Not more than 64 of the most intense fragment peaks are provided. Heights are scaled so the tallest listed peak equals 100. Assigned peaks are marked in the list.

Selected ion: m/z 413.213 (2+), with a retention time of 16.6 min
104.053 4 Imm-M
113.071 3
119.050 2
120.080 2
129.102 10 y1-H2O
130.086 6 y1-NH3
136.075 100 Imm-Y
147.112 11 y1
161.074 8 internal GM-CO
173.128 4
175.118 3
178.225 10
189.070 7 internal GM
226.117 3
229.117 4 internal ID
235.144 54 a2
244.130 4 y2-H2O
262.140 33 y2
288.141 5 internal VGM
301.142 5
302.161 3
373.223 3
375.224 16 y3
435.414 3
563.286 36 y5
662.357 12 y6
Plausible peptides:
#1 YVGMIDK (very high)
Cleavages seen: 5 of 6 | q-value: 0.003 | Protein match: Uncharacterized protein (I4F81_009579, A0ACC3CAV0)

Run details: This sample is of Pyropia haitanensis origin. The sample: material: thalli; treatment: desiccation to 5% relative water content. Cleavage enzyme: trypsin. Instrument: Orbitrap Fusion Lumos; fragmentation: HCD.